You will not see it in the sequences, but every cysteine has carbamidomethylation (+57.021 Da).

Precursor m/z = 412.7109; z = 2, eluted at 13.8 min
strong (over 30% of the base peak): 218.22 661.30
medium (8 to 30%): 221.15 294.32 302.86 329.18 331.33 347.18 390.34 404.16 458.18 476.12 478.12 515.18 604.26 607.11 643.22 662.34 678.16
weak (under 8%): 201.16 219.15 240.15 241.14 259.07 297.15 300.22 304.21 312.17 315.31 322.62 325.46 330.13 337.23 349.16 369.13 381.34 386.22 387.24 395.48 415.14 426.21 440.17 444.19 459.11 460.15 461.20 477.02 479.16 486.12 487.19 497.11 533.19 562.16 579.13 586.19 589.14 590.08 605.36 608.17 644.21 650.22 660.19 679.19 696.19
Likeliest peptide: YGKEEAK
How sure: 99%
PTMs: none | Theoretical neutral mass: 823.4076 Da | Error: -0.4 ppm | Bond coverage: 6 of 6 | Protein: Glucose-6-phosphate isomerase (pgi, P80860) | Protein positions: 166-172 | Protein's organism: Bacillus subtilis | Measured neutral mass: 823.407 Da
Peak identities: 201.16 y2-NH3; 218.22 y2; 221.15 b2; 302.86 y5++; 329.18 y3-H2O; 347.18 y3; 349.16 b3; 458.18 y4-H2O; 460.15 b4-H2O; 476.12 y4; 477.02 y4 isotope; 478.12 b4; 479.16 b4 isotope; 586.19 y5-H2O; 589.14 b5-H2O; 604.26 y5; 605.36 y5 isotope; 607.11 b5; 608.17 b5 isotope; 643.22 y6-H2O; 660.19 b6-H2O; 661.30 y6; 662.34 y6 isotope; 678.16 b6; 679.19 b6 isotope

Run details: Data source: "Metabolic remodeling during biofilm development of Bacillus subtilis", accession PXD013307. Sample organism: Bacillus subtilis subsp. subtilis NCIB 3610 = ATCC 6051 = DSM 10. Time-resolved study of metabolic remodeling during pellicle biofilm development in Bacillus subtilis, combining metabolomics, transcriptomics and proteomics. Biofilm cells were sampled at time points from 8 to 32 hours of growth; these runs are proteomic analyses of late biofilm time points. Experimental condition: strain: NCIB 3610; material: pellicle biofilm cells; time: 28 h. Cleaved with trypsin. Peptide fragmentation: HCD. Expect fragment mass errors of up to 0.5 m/z.